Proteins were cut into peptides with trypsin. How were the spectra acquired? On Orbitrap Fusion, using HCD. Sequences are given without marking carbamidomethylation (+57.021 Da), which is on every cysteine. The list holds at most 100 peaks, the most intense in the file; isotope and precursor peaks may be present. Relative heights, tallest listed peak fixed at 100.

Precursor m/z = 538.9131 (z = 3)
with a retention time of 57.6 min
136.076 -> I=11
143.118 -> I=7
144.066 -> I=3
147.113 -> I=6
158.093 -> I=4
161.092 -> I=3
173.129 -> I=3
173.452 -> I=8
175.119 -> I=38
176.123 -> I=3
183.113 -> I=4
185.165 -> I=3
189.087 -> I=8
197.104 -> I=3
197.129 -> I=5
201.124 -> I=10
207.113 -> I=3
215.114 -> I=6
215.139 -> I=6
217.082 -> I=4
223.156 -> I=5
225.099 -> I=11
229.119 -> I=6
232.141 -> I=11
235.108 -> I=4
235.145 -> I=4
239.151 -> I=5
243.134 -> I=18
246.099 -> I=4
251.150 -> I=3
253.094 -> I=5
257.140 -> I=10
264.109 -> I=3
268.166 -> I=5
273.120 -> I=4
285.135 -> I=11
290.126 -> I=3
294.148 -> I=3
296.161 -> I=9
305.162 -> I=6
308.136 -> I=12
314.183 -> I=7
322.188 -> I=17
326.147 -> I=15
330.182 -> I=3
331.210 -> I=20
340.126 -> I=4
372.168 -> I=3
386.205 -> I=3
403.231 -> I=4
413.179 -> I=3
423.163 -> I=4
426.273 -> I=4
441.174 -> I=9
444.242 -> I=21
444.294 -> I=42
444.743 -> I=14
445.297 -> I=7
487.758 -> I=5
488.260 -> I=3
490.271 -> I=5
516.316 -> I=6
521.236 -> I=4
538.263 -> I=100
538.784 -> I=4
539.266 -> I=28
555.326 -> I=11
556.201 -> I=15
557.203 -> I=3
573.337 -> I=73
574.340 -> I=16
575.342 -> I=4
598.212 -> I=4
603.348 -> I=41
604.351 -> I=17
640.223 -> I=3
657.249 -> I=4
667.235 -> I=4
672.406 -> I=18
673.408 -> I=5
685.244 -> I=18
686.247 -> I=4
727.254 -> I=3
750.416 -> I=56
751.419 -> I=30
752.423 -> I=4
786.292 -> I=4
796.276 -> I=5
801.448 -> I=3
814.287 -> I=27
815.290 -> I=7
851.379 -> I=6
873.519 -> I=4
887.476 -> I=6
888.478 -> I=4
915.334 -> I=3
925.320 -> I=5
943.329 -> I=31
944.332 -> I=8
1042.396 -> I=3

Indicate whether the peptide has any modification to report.
The answer is no.

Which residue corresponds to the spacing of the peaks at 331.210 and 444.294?
Observed 113.084, residue mass 113.084, matched to leucine or isoleucine (L/I).

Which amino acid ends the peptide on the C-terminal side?
Glycine, written G.

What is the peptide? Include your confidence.
DTSHDEEEVEIVRG [99%]

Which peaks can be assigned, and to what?
189.087 = a2; 215.114 = y2-17; 217.082 = b2; 232.141 = y2; 308.136 = TSH-18 internal; 314.183 = y3-17; 326.147 = TSH internal; 331.210 = y3; 340.126 = SHD internal; 413.179 = a4; 423.163 = b4-18; 441.174 = b4; 444.294 = y4; 445.297 = y4 iso1; 555.326 = y5-18; 556.201 = b5; 557.203 = b5 iso1; 573.337 = y5; 574.340 = y5 iso1; 575.342 = y5 iso2; 657.249 = a6; 667.235 = b6-18; 672.406 = y6; 673.408 = y6 iso1; 685.244 = b6; 686.247 = b6 iso1; 786.292 = a7; 796.276 = b7-18; 801.448 = y7; 814.287 = b7; 815.290 = b7 iso1; 915.334 = a8; 925.320 = b8-18; 943.329 = b8; 944.332 = b8 iso1; 1042.396 = b9

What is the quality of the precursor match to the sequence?
Compared with the calculated m/z (538.9129), the error amounts to +0.3 ppm.

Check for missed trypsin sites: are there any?
Missed cleavage count: 1; located after R13.

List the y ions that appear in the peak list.
y2, y3, y4, y5, y6 and y7.